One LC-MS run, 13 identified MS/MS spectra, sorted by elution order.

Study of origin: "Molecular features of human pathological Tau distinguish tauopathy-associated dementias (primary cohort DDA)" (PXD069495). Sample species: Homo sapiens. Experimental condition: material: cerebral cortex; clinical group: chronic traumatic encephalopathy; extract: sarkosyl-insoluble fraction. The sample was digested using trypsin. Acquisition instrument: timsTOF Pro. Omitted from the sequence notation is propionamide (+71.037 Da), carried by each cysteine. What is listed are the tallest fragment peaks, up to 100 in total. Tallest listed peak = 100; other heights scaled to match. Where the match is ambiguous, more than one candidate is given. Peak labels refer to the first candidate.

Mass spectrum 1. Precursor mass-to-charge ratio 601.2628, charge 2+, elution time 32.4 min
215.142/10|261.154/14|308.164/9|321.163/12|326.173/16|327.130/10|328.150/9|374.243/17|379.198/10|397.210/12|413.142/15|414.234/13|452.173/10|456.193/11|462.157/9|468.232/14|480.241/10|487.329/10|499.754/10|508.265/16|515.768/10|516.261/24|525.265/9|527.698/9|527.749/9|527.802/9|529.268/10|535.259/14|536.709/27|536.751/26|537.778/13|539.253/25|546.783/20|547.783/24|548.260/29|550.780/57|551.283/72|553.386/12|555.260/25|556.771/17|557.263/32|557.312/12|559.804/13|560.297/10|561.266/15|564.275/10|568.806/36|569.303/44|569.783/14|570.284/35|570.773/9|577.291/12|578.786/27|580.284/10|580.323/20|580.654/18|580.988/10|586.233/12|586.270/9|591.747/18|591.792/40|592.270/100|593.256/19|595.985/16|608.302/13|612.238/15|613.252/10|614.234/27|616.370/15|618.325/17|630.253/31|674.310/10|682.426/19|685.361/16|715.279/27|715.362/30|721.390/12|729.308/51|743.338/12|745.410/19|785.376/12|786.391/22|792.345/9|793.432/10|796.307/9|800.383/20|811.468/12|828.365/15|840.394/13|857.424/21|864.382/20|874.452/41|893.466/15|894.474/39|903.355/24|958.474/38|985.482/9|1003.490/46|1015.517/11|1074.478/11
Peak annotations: 321.163 is y2+ +CK | 468.232 is y3+ +F | 555.260 is y4+ +S | 729.308 is y5+ +C | 903.355 is y6+ +C | 452.173 is y6++ | 456.193 is b4-NH3+
Best candidate: QGLCCSFCK [90%]
Theoretical neutral mass: 1200.5090 Da
Matched intensity: 8%

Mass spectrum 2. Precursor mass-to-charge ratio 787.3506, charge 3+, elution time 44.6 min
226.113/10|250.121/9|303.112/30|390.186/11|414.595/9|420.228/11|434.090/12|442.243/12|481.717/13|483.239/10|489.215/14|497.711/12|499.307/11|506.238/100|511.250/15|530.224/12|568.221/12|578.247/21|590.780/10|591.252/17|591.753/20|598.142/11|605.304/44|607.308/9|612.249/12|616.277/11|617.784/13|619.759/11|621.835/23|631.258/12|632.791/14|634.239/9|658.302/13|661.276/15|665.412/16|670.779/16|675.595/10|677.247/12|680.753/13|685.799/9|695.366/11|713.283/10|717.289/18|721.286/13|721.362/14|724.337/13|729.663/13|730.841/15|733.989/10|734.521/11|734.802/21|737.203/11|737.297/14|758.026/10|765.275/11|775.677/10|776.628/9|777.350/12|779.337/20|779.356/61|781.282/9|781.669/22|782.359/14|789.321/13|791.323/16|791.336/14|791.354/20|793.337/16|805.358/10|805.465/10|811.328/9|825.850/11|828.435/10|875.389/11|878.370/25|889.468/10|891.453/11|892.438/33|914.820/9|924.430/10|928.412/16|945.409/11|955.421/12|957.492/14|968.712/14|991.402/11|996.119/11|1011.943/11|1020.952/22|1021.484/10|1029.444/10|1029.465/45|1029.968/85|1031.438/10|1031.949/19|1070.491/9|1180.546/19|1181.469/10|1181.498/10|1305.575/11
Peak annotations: 506.238 is y4+ | 605.304 is y5+ +V | 779.356 is y6+ +C | 390.186 is y6++ | 892.438 is y7+ +L | 1021.484 is y8+ +E | 511.250 is y8++ | 1029.465 is y17++ | 303.112 is b2+ +CQ | 1181.469 is b9+ | 591.252 is b9++ | 619.759 is b10++ +G | 734.802 is b12++ +TE | 791.336 is b13++ +L | 878.370 is b14++ +C | 442.243 is y4-CH4SO+ | 489.215 is y4-NH3+ | 782.359 is y13-NH3++ | 1020.952 is y17-NH3++ | 661.276 is b11-H2O++ | 781.669 is p-NH3+++ | 591.753 is b9++ 13C | 1029.968 is y17++ 13C
Best candidate: CQPNEHNCLGTELCVPM[Oxidation]SR [90%]
Theoretical neutral mass: 2359.0177 Da
Matched intensity: 41%

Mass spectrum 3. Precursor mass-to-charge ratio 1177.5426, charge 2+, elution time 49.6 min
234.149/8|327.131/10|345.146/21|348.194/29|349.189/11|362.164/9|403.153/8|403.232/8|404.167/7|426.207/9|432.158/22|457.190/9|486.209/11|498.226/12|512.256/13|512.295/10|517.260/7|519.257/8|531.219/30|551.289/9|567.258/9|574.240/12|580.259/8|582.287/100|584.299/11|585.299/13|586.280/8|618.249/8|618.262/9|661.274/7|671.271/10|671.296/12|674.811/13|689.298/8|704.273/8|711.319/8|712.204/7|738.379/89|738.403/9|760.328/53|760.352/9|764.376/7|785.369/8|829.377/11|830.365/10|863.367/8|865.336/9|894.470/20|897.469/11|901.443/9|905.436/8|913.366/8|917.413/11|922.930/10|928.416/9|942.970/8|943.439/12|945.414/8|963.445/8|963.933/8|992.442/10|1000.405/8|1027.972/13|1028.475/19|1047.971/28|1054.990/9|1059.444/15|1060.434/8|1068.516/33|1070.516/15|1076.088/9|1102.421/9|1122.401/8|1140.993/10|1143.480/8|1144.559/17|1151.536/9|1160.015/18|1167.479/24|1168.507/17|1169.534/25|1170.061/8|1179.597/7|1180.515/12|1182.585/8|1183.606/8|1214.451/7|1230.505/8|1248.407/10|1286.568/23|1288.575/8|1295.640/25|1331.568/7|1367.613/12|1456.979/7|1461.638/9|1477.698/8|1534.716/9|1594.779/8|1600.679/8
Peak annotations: 234.149 is y2+ +SK | 348.194 is y3+ +N | 582.287 is y5+ +AY | 738.379 is y7+ +GV | 894.470 is y9+ +GV | 1068.516 is y10+ +C | 1295.640 is y12+ +NI | 1594.779 is y15+ +ANN | 1054.990 is y21++ | 432.158 is b4+ | 531.219 is b5+ +V | 618.249 is b6+ +S | 689.298 is b7+ +A | 760.328 is b8+ +A | 945.414 is b10+ +AN | 1059.444 is b11+ +N | 1286.568 is b13+ +NI | 671.271 is b7-H2O+ | 917.413 is a10+
Best candidate: CAGEVSAAANNNICGVGVAYNSK [99%]
Theoretical neutral mass: 2353.0791 Da
Matched intensity: 38%

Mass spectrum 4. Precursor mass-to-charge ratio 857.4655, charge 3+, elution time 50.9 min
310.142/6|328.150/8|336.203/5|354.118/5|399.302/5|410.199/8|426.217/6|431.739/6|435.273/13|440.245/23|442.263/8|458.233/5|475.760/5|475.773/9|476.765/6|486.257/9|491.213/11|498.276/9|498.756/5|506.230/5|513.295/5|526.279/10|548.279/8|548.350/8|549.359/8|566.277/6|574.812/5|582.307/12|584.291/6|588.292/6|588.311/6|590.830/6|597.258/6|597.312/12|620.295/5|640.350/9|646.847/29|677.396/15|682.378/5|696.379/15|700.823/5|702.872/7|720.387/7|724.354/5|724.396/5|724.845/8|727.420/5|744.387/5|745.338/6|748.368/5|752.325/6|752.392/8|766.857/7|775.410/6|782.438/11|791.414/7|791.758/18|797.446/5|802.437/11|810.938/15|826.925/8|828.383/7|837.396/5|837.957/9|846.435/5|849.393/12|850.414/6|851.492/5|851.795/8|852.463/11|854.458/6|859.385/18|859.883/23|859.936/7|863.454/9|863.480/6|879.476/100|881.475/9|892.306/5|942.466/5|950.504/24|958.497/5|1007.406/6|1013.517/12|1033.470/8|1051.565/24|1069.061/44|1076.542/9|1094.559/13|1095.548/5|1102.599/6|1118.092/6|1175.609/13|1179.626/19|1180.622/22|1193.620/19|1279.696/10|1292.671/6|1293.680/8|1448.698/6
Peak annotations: 498.276 is y4+ | 782.438 is y7+ +GQV | 879.476 is y8+ +P | 440.245 is y8++ | 1051.565 is y10+ +TA | 526.279 is y10++ | 1179.626 is y11+ +Q | 854.458 is y17++ | 1118.092 is y22++ | 791.414 is y23+++ +H | 336.203 is b3+ +VVH | 435.273 is b4+ +V | 548.350 is b5+ +L | 677.396 is b6+ +E | 863.454 is b8+ +GE | 950.504 is b9+ +S | 475.760 is b9++ | 1094.559 is b11+ +GS | 1193.620 is b12+ +V | 597.312 is b12++ | 1292.671 is b13+ +V | 646.847 is b13++ | 696.379 is b14++ +V | 810.938 is b16++ +QT | 846.435 is b17++ +A | 431.739 is y8-NH3++ | 802.437 is y16-NH3++ | 1076.542 is b11-H2O+ | 1175.609 is b12-H2O+ | 588.311 is b12-H2O++ | 851.795 is p-NH3+++ | 1180.622 is y11+ 13C | 1293.680 is b13+ 13C
Best candidate: VVHVLEGESGSVVVQTAPGQVVSHR [99%]
Theoretical neutral mass: 2569.3612 Da
Matched intensity: 48%

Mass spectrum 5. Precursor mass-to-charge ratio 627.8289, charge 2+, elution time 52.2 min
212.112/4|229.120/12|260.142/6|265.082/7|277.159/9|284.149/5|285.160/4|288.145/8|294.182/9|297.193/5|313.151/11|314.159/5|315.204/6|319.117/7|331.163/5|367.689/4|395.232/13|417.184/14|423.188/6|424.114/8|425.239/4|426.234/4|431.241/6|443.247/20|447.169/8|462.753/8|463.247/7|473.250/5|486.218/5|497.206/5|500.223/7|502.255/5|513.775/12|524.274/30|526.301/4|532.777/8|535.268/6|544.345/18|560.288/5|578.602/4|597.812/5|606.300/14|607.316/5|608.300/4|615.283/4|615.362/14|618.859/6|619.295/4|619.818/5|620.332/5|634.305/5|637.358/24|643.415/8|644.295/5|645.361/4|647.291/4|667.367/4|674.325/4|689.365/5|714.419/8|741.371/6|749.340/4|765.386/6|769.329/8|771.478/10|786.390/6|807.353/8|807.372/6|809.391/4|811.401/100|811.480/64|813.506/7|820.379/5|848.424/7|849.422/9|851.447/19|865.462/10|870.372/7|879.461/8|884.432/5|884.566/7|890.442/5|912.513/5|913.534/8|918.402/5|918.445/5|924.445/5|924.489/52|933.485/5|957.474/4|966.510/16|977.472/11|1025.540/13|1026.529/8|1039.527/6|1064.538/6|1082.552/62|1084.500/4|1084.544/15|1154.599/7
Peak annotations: 294.182 is y2+ +FK | 395.232 is y3+ +T | 524.274 is y4+ +E | 637.358 is y5+ +L | 811.401 is y6+ +C | 924.489 is y7+ +I | 462.753 is y7++ | 1025.540 is y8+ +T | 1082.552 is y9+ +G | 331.163 is b4+ | 277.159 is y2-NH3+ | 620.332 is y5-NH3+ | 1064.538 is y9-H2O+ | 532.777 is y9-H2O++ | 313.151 is b4-H2O+ | 426.234 is b5-H2O+ | 417.184 is int(CLE)
Best candidate: TAGTICLETFK [99%]
Theoretical neutral mass: 1253.6326 Da
Matched intensity: 37%

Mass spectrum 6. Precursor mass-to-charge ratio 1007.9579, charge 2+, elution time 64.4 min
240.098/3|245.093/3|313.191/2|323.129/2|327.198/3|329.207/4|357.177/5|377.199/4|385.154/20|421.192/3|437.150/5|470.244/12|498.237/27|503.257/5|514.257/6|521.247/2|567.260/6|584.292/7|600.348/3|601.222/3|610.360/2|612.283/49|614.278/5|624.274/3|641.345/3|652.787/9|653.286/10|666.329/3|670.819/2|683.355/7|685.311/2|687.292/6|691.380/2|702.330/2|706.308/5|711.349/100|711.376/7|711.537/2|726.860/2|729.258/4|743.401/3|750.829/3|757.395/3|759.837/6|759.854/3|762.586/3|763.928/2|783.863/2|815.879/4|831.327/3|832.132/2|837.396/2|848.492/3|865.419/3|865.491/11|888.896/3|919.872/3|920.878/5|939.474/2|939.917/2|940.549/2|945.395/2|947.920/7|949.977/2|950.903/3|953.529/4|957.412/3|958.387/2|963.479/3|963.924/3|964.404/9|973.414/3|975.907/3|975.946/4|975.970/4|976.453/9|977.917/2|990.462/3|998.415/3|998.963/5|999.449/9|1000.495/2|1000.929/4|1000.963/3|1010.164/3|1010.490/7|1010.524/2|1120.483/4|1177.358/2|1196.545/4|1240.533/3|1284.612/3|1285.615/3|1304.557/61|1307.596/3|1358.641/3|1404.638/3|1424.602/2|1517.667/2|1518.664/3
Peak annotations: 377.199 is y3+ +TEK | 514.257 is y4+ +H | 1120.483 is y9+ | 1304.557 is y11+ +PS | 652.787 is y11++ | 702.330 is y12++ +V | 1517.667 is y13+ +N | 815.879 is y14++ +I | 865.419 is y15++ +V | 385.154 is b3+ +[Gln->pyro-Glu]-QCV | 498.237 is b4+ +I | 612.283 is b5+ +N | 711.349 is b6+ +V | 750.829 is y13-NH3++ | 470.244 is a4+ | 683.355 is a6+ | 998.963 is p-H2O++ | 999.449 is p-NH3++ | 653.286 is y11++ 13C | 1518.664 is y13+ 13C
Best candidate: [Gln->pyro-Glu]-QCVINVPSLCGM[Oxidation]DHTEK [99%]
Theoretical neutral mass: 2013.8958 Da
Matched intensity: 54%

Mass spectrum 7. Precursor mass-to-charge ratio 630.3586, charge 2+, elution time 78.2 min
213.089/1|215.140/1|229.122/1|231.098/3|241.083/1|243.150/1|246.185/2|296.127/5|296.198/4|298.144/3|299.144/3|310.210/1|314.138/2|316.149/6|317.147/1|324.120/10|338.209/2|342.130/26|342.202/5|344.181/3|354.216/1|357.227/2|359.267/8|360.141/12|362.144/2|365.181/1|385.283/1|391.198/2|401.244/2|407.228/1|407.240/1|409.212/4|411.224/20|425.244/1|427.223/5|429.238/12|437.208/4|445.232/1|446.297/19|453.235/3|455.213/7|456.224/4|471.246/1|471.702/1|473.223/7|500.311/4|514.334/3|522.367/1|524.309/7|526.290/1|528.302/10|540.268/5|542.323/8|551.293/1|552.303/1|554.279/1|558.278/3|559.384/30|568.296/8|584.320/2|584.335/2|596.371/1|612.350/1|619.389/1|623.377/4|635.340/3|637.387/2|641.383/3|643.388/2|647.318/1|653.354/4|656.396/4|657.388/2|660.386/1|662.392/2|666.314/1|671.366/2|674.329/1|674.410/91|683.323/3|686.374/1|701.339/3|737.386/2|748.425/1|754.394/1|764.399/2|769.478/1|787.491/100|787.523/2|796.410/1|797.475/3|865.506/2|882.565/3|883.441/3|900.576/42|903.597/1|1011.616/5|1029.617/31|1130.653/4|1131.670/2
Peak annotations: 246.185 is y2+ +VK | 359.267 is y3+ +L | 446.297 is y4+ +S | 559.384 is y5+ +L | 674.410 is y6+ +D | 787.491 is y7+ +L | 900.576 is y8+ +L | 1029.617 is y9+ +E | 1130.653 is y10+ +T | 231.098 is b2+ +ET | 360.141 is b3+ +E | 473.223 is b4+ +L | 701.339 is b6+ +LD | 656.396 is y6-H2O+ | 657.388 is y6-NH3+ | 769.478 is y7-H2O+ | 882.565 is y8-H2O+ | 1011.616 is y9-H2O+ | 213.089 is b2-H2O+ | 342.130 is b3-H2O+ | 455.213 is b4-H2O+ | 568.296 is b5-H2O+ | 683.323 is b6-H2O+ | 796.410 is b7-H2O+ | 883.441 is b8-H2O+ | 445.232 is a4+ | 316.149 is int(DLS) | 342.202 is int(LLD) | 344.181 is int(TEL) | 429.238 is int(LDLS) | 471.246 is int(ELLD)
Best candidate: ETELLDLSLVK [99%]
Theoretical neutral mass: 1258.7020 Da
Matched intensity: 70%

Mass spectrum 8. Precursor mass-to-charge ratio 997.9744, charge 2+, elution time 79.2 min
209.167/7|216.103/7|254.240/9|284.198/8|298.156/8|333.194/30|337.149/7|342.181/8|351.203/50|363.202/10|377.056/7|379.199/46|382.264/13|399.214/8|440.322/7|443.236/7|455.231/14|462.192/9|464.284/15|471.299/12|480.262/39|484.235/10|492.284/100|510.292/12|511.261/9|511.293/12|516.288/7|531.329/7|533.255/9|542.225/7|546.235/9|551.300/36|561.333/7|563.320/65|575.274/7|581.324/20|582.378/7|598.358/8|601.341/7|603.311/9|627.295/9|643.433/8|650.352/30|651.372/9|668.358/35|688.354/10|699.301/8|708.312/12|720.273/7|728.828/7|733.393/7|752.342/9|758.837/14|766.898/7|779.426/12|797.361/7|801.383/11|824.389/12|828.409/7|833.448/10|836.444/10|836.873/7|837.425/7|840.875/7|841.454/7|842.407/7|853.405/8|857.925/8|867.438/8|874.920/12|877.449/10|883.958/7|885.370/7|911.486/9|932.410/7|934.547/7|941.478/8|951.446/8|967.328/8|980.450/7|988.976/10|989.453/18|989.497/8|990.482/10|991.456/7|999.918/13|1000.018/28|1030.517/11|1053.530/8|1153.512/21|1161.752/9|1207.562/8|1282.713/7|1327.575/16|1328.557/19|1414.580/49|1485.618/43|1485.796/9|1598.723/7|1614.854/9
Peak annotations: 333.194 is y2+ +WK | 480.262 is y3+ +F | 551.300 is y4+ +A | 836.444 is y7+ +GEV | 951.446 is y8+ +D | 1153.512 is y10+ +SD | 1327.575 is y11+ +C | 1414.580 is y12+ +S | 1485.618 is y13+ +A | 1598.723 is y14+ +L | 510.292 is b5+ | 581.324 is b6+ +A | 668.358 is b7+ +S | 842.407 is b8+ +C | 699.301 is y12-NH3++ | 379.199 is b4-H2O+ | 492.284 is b5-H2O+ | 563.320 is b6-H2O+ | 650.352 is b7-H2O+ | 824.389 is b8-H2O+ | 988.976 is p-H2O++ | 989.453 is p-NH3++ | 284.198 is int(GLL)
Best candidate: EPGLLASCSDDGEVAFWK [99%]
Theoretical neutral mass: 1993.9091 Da
Matched intensity: 46%

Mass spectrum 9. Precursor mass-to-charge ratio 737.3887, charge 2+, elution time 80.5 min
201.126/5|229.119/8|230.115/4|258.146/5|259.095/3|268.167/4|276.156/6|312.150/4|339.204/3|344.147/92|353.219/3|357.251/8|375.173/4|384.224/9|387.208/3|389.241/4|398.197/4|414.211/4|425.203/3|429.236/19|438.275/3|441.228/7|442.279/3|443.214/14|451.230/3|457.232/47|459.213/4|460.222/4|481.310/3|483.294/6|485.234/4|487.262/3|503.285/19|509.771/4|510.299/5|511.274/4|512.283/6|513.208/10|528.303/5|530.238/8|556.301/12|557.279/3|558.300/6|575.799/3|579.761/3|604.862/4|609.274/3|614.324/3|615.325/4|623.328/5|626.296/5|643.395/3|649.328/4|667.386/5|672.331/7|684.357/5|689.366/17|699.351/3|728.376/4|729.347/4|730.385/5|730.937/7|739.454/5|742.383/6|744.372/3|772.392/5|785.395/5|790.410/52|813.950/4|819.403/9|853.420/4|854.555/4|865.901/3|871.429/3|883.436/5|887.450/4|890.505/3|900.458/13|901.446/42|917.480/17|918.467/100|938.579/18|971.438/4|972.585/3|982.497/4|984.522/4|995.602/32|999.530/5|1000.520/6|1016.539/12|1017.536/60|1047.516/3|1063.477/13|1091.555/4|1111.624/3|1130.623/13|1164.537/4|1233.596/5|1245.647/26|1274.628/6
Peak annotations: 276.156 is y2+ +EK | 389.241 is y3+ +L | 503.285 is y4+ +N | 689.366 is y5+ +W | 790.410 is y6+ +T | 918.467 is y7+ +Q | 1017.536 is y8+ +V | 1130.623 is y9+ +L | 1245.647 is y10+ +D | 623.328 is y10++ | 229.119 is b2+ +DL | 344.147 is b3+ +D | 457.232 is b4+ +L | 556.301 is b5+ +V | 684.357 is b6+ +Q | 785.395 is b7+ +T | 258.146 is y2-H2O+ | 672.331 is y5-NH3+ | 772.392 is y6-H2O+ | 900.458 is y7-H2O+ | 901.446 is y7-NH3+ | 451.230 is y7-NH3++ | 999.530 is y8-H2O+ | 1000.520 is y8-NH3+ | 614.324 is y10-H2O++ | 201.126 is a2+ | 429.236 is a4+ | 528.303 is a5+ | 728.376 is p-H2O++ | 230.115 is int(QT) | 414.211 is int(WNL) | 530.238 is int(QTWN)
Best candidate: DLDLVQTWNLEK [99%]
Theoretical neutral mass: 1472.7511 Da
Matched intensity: 62%

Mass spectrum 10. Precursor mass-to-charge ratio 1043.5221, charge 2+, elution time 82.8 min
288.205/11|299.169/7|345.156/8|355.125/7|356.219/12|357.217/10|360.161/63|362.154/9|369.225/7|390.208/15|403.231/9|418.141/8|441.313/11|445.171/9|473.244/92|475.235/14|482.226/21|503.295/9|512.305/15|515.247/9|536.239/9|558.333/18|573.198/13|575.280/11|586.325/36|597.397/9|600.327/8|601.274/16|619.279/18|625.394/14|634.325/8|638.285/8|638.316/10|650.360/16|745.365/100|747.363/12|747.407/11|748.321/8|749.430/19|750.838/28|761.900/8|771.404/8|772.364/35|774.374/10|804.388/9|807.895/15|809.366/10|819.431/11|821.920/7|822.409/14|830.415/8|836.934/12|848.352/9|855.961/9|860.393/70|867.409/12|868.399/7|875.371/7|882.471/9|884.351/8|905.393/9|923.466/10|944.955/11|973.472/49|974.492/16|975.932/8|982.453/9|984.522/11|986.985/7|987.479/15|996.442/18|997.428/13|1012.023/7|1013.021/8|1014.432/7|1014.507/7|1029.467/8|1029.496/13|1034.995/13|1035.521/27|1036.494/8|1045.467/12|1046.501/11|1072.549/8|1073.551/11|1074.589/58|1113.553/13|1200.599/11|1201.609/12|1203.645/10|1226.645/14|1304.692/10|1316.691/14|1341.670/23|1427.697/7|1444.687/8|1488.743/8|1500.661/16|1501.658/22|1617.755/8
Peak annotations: 288.205 is y2+ +LR | 403.231 is y3+ +D | 745.365 is y6+ +PNM | 860.393 is y7+ +D | 973.472 is y8+ +L | 1072.549 is y9+ +V | 1200.599 is y10+ +Q | 1617.755 is y13+ +CQD | 809.366 is y13++ | 986.985 is y16++ +ELL | 356.219 is b3+ +IEL | 771.404 is b6+ +LCQ | 1014.507 is b8+ +DQ | 1113.553 is b9+ +V | 1226.645 is b10+ +L | 1341.670 is b11+ +D | 1034.995 is p-NH3++ | 360.161 is int(MDL) | 418.141 is int(CQD) | 987.479 is y16++ 13C | 1201.609 is y10+ 13C
Best candidate: IELLCQDQVLDPNMDLR [99%]
Theoretical neutral mass: 2085.0235 Da
Matched intensity: 30%
Probably co-isolated: SISM[Oxidation]TTFTEPEVVFLQSR [z=2] - 390.208 is y3+ | 503.295 is y4+ | 536.239 is b5+ | 650.360 is y5+ | 749.430 is y6+ | 1074.589 is y9+ | 1304.692 is y11+

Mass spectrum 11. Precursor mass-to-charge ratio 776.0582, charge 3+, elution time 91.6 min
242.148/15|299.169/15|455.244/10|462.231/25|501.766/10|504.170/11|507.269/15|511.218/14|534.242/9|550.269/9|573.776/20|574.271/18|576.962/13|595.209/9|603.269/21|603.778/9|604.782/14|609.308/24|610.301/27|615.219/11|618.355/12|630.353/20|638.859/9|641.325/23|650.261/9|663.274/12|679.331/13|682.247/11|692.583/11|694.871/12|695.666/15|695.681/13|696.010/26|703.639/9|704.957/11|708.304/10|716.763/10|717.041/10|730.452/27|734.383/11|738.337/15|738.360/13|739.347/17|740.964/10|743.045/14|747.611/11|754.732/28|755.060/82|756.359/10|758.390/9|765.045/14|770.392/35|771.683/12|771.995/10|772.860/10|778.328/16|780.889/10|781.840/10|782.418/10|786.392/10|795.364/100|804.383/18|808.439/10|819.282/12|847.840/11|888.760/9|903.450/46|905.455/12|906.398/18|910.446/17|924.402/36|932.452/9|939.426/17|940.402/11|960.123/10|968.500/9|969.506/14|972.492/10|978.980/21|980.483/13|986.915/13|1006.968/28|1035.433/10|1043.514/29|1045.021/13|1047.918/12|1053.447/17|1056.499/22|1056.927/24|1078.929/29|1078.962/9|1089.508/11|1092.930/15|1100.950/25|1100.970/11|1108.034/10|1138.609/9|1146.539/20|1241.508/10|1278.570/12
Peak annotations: 939.426 is y7+ | 603.269 is y9++ +HE | 910.446 is y15++ | 978.980 is y16++ +H | 738.360 is y19+++ +QGA | 242.148 is b2+ +LQ | 299.169 is b3+ +G | 507.269 is b5+ +AH | 808.439 is b8+ +LTS
Best candidate: LQGAHLTSILSHEEQM[Oxidation]FVNR [90%]
Theoretical neutral mass: 2325.1536 Da
Matched intensity: 9%

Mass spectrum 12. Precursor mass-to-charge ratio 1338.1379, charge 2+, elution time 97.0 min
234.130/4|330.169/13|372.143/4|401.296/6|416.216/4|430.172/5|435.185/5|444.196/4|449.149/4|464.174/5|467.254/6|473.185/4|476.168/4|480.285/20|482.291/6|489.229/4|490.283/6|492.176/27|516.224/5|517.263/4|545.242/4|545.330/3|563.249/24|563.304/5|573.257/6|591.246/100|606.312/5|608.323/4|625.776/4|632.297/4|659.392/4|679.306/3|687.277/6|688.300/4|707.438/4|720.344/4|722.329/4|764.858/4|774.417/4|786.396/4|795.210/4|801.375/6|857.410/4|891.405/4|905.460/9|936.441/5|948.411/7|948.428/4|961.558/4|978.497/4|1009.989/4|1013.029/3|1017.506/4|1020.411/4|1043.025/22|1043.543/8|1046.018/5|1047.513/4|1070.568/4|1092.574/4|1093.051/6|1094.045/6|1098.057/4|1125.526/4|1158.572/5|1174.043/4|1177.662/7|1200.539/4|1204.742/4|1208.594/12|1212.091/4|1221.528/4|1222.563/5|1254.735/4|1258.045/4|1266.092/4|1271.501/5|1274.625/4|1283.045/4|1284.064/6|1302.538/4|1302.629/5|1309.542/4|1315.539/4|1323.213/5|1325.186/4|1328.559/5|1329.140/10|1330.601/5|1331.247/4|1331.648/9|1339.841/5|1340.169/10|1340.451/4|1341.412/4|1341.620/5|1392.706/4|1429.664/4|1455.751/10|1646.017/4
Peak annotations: 480.285 is y4+ | 1177.662 is y10+ | 1043.025 is y17++ | 1092.574 is y18++ +V | 492.176 is b4+ | 591.246 is b5+ +V | 688.300 is b6+ +P | 801.375 is b7+ +L | 948.411 is b8+ +M[Oxidation] | 1221.528 is b10+ +CV | 563.249 is a5+ | 1329.140 is p-H2O++ | 330.169 is int(TEV)
Best candidate: CSTEVPLM[Oxidation]CVNYDQLDLLFVSK [90%]
Theoretical neutral mass: 2674.2692 Da
Matched intensity: 38%

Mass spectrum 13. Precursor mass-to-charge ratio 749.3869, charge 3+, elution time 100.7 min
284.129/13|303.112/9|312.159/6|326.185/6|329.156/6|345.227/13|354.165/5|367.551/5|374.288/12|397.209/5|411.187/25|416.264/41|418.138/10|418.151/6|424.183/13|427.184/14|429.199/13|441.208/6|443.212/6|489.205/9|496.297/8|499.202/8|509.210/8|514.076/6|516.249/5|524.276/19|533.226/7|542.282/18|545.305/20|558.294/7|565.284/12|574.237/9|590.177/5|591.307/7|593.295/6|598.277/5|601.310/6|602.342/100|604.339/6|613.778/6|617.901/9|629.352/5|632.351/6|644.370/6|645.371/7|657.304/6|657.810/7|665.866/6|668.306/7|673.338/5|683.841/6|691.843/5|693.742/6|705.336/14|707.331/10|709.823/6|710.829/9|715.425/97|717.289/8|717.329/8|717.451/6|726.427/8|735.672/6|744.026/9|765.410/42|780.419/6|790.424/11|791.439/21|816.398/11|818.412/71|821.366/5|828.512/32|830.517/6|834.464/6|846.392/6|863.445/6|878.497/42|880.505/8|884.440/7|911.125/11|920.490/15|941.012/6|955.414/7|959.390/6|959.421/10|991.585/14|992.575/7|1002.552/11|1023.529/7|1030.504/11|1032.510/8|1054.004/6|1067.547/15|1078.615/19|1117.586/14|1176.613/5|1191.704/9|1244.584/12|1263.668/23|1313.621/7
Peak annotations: 345.227 is y3+ +IGR | 416.264 is y4+ +A | 602.342 is y5+ +W | 715.425 is y6+ +L | 828.512 is y7+ +L | 1002.552 is y8+ +C | 1117.586 is y9+ +D | 558.294 is b5+ | 705.336 is b6+ +M[Oxidation] | 818.412 is b7+ +I | 1030.504 is b9+ +PD | 1244.584 is b11+ +VD | 790.424 is a7+ | 312.159 is int(PDV) | 427.184 is int(PDVD) | 509.210 is int(M[Oxidation]TM[Oxidation]I) | 516.249 is int(DCLL)
Best candidate: LPVM[Oxidation]TM[Oxidation]IPDVDCLLWAIGR [99%]
Theoretical neutral mass: 2245.1309 Da
Matched intensity: 37%